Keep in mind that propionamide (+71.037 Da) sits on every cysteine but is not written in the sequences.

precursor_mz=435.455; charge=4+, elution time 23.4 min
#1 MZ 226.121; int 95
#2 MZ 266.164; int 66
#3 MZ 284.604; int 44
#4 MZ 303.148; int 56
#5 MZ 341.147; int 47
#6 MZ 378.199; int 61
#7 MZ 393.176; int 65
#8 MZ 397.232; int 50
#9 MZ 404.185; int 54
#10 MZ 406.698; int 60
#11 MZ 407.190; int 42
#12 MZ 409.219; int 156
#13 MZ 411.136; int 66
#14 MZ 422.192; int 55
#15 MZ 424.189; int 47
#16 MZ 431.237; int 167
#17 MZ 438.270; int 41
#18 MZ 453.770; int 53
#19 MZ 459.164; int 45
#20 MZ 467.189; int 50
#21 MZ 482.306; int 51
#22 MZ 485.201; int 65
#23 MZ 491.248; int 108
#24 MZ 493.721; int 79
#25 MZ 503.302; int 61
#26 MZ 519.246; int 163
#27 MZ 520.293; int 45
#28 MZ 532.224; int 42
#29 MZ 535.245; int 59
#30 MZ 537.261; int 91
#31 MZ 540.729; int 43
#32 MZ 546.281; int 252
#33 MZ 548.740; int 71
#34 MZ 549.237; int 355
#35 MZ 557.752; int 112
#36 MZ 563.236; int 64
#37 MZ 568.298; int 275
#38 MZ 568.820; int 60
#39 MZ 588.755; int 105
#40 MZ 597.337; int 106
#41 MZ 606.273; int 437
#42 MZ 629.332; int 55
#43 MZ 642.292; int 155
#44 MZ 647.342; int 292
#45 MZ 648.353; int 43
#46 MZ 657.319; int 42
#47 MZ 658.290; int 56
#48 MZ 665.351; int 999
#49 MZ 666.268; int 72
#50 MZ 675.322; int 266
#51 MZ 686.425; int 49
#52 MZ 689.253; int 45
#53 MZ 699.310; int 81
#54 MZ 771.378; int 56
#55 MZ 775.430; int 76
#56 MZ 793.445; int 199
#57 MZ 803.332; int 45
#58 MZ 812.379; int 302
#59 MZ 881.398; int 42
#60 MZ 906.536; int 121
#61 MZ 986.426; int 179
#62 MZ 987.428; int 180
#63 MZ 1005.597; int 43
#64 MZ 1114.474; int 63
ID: LVEDAPQCHEHFSR (almost certain)
Elemental formula: C74H111N23O24S
Theoretical neutral mass: 1737.7893 Da
Backbone bonds with an ion: 8 of 13
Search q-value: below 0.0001
Protein match: Carnosine synthase 1 (CARNS1, A5YM72)
Neutral mass: 1737.791 Da
Residues whose order the peaks leave open: L1-E3, D4-A5, F12-R14
Fragment assignments: 406.70 y6++, 409.22 y3, 485.20 y7-NH3++, 493.72 y7++, 546.28 y4, 548.74 y8-H2O++, 549.24 y8-NH3++, 557.75 y8++, 588.76 b10-NH3++, 606.27 y9++, 657.32 y5-H2O, 658.29 y5-NH3, 666.27 internal-PQCHE, 675.32 y5, 699.31 y11++, 803.33 internal-PQCHEH, 812.38 y6, 986.43 y7, 987.43 y7 isotope, 1114.47 y8

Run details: Species sampled: Homo sapiens. Experimental condition: material: cerebral cortex; clinical group: chronic traumatic encephalopathy; extract: sarkosyl-insoluble fraction. The proteins had been digested by trypsin. Mass spectrometer: timsTOF Pro.